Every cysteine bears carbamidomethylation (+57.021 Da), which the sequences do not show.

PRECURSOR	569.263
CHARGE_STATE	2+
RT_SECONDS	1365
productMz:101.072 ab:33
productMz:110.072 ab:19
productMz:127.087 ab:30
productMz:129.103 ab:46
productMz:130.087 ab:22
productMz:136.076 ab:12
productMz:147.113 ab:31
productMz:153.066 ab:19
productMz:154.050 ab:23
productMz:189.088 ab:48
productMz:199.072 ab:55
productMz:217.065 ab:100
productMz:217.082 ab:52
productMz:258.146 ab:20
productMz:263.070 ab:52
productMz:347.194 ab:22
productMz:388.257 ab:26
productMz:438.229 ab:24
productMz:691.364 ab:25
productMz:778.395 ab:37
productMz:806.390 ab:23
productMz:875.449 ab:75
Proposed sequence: M[+15.9949]DPSSSELQK (confidence 0.99)
Modified residues: oxidation on M1 | Elemental formula: C45H76N12O20S | Monoisotopic mass: 1136.5020 Da | Matched intensity: 56% | Cleavages seen: 5 of 9 | Protein's organism: Equus caballus | Observed mass: 1136.511 Da | Stretches of unproven order: M1-D2, S5-E7, L8-Q9
Ions assigned:
ion	m/z
immonium Q	101.072
y1-H2O	129.103
y1-NH3	130.087
y1	147.113
b2-CH4SO	199.072
y2-NH3	258.146
b2	263.070
y3	388.257
y8^2	438.229
y6	691.364
y7	778.395
y8	875.449

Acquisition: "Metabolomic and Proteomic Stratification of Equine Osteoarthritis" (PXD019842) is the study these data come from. Biological source: Equus caballus. The sample: material: synovial fluid; extract: ProteoMiner depleted. Digest: trypsin. Mass spectrometer used: Q Exactive.